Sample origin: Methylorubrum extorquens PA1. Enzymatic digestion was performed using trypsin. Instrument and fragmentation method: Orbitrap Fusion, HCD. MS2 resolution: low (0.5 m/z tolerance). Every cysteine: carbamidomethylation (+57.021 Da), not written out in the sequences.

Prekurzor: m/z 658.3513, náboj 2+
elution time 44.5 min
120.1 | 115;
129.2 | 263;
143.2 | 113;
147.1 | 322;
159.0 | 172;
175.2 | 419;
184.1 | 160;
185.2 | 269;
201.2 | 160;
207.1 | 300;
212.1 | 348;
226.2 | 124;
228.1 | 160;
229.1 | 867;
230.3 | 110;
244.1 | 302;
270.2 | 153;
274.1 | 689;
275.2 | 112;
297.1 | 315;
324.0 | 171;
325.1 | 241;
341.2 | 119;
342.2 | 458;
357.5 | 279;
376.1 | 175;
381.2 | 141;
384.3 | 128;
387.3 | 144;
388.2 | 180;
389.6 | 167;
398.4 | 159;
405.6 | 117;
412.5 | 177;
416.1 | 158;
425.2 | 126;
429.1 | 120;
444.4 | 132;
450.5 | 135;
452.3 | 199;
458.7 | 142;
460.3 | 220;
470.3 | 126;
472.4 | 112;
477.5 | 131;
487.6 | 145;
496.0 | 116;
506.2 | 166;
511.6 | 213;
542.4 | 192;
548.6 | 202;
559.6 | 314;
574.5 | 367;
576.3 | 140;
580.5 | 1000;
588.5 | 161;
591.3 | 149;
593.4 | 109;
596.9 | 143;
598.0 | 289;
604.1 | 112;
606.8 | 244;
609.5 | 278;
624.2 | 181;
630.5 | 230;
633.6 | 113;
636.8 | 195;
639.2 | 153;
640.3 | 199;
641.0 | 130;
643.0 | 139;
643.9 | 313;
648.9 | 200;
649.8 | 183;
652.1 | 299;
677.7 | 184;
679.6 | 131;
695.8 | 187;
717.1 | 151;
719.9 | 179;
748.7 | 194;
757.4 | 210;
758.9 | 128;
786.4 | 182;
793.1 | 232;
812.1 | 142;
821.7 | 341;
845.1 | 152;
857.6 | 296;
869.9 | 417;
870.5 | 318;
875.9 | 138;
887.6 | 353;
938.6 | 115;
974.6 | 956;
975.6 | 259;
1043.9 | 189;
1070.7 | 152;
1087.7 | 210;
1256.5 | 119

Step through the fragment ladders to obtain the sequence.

At charge 2+, a precursor m/z of 658.3513 gives a neutral mass of 1314.688 Da.

The y ladder begins at 19.018 (water plus a proton) and is read from the C-terminus:
y1 175.2: +156.2 = R
y2 274.1: +98.9 = V
y(n) 460.3: +186.2 = a gap, perhaps W, or A + D, or E + G, or S + V
y(n) 559.6: +99.3 = V
y(n) 786.4: +226.8 = a gap, perhaps A + R, or K/Q + V, or L/I + N
y(n) 887.6: +101.2 = T
y(n) 974.6: +87.0 = S
y(n) 1087.7: +113.1 = L/I
What remains between the final y ion and the whole peptide (MH+)? 228.0 = a gap, perhaps D + L/I, or E + V, or M + P, or N + N

b ladder, read from the N-terminal end, beginning with a proton (1.007):
b2 229.1: +228.1 = a gap, perhaps D + L/I, or E + V, or M + P, or N + N
b3 342.2: +113.1 = L/I
b4 429.1: +86.9 = S
b(n) 757.4: +328.3 = an unassigned stretch

So far the sequence reads [gap 228.1]LST[gap 226.8]V[gap 186.2]VR, with masses in place of the unread parts. I and L are not distinguished.

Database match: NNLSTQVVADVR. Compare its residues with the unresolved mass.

NN accounts for the 228.1 gap (calc. 228.086).
QV accounts for the 226.8 gap (calc. 227.127).
AD accounts for the 186.2 gap (calc. 186.064).
The peptide's calculated mass is 1314.689 Da.

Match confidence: 99%
Peak annotations: 175.2 y1, 201.2 a2, 212.1 b2-NH3, 229.1 b2, 274.1 y2, 325.1 b3-NH3, 342.2 b3, 429.1 b4, 444.4 y8^2, 460.3 y4, 542.4 y5-NH3, 559.6 y5, 757.4 b7, 786.4 y7, 887.6 y8, 974.6 y9, 975.6 y9 iso1, 1087.7 y10